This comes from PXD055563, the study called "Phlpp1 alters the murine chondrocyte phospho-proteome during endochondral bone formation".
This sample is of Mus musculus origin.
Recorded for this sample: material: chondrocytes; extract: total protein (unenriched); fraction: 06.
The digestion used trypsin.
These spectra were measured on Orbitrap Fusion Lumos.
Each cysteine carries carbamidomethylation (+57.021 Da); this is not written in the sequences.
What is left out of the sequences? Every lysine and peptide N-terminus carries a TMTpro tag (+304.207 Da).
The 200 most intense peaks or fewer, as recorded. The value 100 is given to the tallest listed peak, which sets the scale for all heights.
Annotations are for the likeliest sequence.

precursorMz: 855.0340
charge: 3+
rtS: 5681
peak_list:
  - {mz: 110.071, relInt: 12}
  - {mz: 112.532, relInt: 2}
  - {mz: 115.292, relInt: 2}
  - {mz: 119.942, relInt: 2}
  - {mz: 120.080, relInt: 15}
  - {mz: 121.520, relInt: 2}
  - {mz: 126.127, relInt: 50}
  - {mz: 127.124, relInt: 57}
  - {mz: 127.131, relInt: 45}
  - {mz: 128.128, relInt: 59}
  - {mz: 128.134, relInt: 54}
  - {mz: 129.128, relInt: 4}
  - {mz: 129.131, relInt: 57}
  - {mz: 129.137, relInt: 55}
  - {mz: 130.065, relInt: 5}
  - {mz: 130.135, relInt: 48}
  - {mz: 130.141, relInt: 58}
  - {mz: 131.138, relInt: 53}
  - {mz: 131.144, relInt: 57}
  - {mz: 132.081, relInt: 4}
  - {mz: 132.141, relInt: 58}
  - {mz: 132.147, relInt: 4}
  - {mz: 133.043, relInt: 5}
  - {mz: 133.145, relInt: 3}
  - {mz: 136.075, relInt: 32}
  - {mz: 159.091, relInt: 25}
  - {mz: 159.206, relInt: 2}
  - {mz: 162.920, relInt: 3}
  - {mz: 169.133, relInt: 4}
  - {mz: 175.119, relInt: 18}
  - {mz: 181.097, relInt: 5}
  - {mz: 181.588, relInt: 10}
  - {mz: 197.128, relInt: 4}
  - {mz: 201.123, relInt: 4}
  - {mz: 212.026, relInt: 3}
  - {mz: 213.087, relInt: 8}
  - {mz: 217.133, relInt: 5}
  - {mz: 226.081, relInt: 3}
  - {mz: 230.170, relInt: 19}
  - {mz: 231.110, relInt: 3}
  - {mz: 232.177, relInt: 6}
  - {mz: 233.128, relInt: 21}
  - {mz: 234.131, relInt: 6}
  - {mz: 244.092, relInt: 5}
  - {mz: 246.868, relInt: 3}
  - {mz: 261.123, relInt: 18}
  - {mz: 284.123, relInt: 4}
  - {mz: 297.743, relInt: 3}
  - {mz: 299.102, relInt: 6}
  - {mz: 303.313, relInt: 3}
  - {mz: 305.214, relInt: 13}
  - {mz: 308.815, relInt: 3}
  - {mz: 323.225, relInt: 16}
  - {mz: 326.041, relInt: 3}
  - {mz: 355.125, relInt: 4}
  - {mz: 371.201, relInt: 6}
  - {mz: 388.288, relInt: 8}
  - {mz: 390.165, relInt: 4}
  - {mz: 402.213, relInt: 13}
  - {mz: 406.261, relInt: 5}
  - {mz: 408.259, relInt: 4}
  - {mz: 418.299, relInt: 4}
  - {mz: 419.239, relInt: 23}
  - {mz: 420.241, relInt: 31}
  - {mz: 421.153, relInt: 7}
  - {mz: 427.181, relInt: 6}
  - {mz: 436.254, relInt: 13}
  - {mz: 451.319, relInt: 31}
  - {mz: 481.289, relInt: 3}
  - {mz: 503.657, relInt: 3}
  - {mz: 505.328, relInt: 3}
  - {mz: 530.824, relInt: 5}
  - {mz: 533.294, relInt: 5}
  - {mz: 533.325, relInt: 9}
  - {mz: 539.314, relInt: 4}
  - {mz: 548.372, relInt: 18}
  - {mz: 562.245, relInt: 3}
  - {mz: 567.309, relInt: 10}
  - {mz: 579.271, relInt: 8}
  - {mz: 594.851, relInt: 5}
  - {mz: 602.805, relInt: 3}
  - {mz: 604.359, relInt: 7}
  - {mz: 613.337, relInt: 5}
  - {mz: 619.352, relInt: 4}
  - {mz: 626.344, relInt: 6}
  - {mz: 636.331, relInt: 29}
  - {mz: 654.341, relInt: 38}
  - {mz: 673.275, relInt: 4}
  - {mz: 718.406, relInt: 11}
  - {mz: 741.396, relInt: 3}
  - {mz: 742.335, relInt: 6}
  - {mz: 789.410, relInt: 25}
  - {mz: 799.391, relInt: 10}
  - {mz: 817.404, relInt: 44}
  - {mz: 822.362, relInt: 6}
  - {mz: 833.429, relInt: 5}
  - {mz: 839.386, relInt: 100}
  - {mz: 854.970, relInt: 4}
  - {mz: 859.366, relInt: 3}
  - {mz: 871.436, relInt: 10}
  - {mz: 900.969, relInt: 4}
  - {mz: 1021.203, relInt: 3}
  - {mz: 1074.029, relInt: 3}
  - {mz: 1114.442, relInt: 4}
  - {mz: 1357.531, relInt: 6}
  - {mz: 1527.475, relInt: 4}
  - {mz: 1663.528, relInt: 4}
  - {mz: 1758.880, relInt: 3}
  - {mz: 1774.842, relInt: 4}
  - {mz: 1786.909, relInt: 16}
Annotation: 175.119 = y1+, 419.239 = y3+, 579.271 = y4+, 742.335 = y5+, 839.386 = y6+, 1114.442 = y8+, 1357.531 = y10+, 420.241 = b1+, 567.309 = b2+, 654.341 = b3+, 817.404 = b4+, 402.213 = y3-NH3+, 562.245 = y4-NH3+, 822.362 = y6-NH3+, 636.331 = b3-H2O+, 799.391 = b4-H2O+, 539.314 = a2+, 626.344 = a3+, 789.410 = a4+, 213.087 = int(DP), 226.081 = int(EN-H2O), 233.128 = int(YP-CO), 244.092 = int(EN), 261.123 = int(YP), 390.165 = int(PYE), 421.153 = int(PYC), 120.080 = imm F, 133.043 = imm C(cam), 136.075 = imm Y, 305.214 = tag ion, 126.127 = reporter ion, 127.124 = reporter ion, 127.131 = reporter ion, 128.128 = reporter ion, 128.134 = reporter ion, 129.128 = reporter ion, 129.131 = reporter ion, 129.137 = reporter ion, 130.135 = reporter ion, 130.141 = reporter ion, 131.138 = reporter ion, 131.144 = reporter ion, 132.141 = reporter ion, 132.147 = reporter ion, 133.145 = reporter ion, 234.131 = int(YP-CO) M+1
Leading candidate: DFSYPYENECDPYCPFR (prob. 99%)
PTMs: only the fixed ones
Formula: C109[13C]7H156N24[15N]2O36S2
Precursor mass error: +0.4 ppm
Bond coverage: 11 of 16
Protein: Cysteine-rich secretory protein LCCL domain-containing 1 (Crispld1, Q8CGD2)
Residues: 143-159
Species: Mus musculus
Precursor neutral mass: 2562.080 Da
Residues the ladder does not order: P5-E7, N8-E9, C10-D11, P15-F16